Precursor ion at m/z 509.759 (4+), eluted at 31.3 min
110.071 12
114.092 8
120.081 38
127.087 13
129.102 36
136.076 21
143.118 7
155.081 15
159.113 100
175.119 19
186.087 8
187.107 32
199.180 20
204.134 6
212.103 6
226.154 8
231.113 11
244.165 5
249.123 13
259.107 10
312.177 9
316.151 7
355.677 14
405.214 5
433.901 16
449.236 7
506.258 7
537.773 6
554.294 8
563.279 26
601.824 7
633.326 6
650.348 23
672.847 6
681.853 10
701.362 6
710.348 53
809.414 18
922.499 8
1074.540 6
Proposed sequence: SVEFGPGPGTGQLVFGGHHR
Confidence: secure, 99%
Next best: n/a
Mods: none | Elemental formula: C91H134N28O26 | Calculated mass: 2035.0024 Da | Share of listed intensity explained: 68% | Bonds covered: 13 of 19 | Taxon: Homo sapiens | Neutral mass: 2035.007 Da | Order not fixed by the main ion series: S1-V2, F4-G7, G9-T10, G11-Q12
What each peak is:
a2	159.113
y6	710.348
imm(F)	120.081
b2	187.107
y5	563.279
y1	175.119
y7	809.414
internal GP	155.081
y6++	355.677
internal GP-CO	127.087
imm(H)	110.071
y13++	681.853
y2	312.177
y8	922.499
y10++	554.294
internal GQ	186.087
b3	316.151
y4	506.258
y3	449.236
y14-H2O++	701.362
internal GPG	212.103
y13-H2O++	672.847
y12++	633.326
y7++	405.214

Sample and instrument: The sample under study is from Homo sapiens. Conditions of this sample: material: urine; clinical group: healthy; extract: protein fraction (ultrafiltration retentate, digested); fraction: fraction 7-9; method: LC-MS/MS, Q Exactive. Which fragmentation method? HCD.